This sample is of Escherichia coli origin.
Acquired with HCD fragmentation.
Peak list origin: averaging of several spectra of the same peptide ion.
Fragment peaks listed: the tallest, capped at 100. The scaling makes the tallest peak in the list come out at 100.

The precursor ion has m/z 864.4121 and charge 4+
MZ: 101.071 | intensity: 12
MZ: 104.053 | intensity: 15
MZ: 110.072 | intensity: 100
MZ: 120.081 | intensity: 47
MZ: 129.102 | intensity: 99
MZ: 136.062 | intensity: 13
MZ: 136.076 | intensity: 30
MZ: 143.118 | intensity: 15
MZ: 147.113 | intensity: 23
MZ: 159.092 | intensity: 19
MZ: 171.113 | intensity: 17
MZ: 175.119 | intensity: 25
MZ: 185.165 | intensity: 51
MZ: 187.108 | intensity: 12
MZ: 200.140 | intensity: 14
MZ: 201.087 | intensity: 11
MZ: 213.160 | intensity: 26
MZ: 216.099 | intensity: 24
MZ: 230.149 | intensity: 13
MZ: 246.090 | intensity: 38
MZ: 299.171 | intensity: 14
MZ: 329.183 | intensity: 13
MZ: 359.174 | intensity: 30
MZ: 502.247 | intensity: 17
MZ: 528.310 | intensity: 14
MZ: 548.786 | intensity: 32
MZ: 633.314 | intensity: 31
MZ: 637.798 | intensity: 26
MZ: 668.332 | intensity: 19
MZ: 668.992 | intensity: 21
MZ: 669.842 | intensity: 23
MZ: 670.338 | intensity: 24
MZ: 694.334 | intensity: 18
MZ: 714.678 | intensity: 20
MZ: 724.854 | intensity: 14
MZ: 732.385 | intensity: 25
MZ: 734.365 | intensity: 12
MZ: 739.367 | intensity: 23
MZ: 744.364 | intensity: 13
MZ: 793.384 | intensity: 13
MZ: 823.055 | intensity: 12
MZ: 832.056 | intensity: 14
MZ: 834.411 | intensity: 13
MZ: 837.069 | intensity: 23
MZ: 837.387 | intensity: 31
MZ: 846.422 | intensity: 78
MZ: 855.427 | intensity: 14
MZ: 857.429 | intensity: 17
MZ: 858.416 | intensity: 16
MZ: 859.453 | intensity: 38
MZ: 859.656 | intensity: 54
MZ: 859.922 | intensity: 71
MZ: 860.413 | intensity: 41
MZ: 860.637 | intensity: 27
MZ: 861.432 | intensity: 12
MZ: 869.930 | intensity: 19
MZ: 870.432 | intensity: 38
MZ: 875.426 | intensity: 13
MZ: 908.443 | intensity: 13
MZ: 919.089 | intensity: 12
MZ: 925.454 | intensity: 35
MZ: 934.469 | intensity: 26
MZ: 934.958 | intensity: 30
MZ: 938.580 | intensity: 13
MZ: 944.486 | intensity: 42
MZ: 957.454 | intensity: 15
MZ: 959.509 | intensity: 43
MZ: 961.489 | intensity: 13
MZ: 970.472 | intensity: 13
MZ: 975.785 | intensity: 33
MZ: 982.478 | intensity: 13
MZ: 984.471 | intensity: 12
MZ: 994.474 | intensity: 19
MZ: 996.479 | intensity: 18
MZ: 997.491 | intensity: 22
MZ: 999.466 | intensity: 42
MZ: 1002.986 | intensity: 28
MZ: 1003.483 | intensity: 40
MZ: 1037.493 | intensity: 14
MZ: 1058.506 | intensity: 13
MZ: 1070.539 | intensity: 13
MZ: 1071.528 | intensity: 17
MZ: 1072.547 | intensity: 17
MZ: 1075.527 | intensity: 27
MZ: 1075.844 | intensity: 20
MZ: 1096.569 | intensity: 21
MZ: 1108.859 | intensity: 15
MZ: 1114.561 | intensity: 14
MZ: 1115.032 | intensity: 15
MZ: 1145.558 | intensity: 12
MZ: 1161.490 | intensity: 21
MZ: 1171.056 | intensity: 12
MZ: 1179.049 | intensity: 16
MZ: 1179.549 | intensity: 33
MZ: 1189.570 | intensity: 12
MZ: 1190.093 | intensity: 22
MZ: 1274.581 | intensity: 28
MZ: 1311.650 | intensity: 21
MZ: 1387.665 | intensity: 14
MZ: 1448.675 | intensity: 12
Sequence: KTN(+0.98)LAGLMDGYFHHEASIEGGQ(+0.98)HLNVNVMNR
Probability correct: 0.90
Modifications: deamidation on N3 and deamidation on Q22
Backbone bonds with an ion: 14 of 30
Protein match: Formate acetyltransferase 1 (pflB, P09373)
Protein positions: 683-713
Species: Escherichia coli
Order not fixed by the main ion series: K1-T2, L4-D9, G10-Y11, F12-H13, A16-E19, G20-Q22, N27-N30
Identified fragments:
* 104.053 = imm(M)
* 110.072 = imm(H)
* 120.081 = imm(F)
* 136.076 = imm(Y)
* 175.119 = y1
* 230.149 = b2
* 502.247 = y4-NH3
* 548.786 = y9++
* 633.314 = y5
* 670.338 = y12++
* 732.385 = y6
* 837.387 = y22+++
* 846.422 = y7
* 858.416 = b15++
* 859.922 = precursor-H2O++++
* 861.432 = y16-H2O++
* 870.432 = y16++
* 908.443 = b25+++
* 934.958 = y17++
* 959.509 = y8
* 984.471 = b10-H2O
* 994.474 = y18-H2O++
* 1003.483 = y18++
* 1037.493 = y28+++
* 1058.506 = b19++
* 1075.844 = y29+++
* 1096.569 = y9
* 1145.558 = y20++
* 1171.056 = b22-H2O++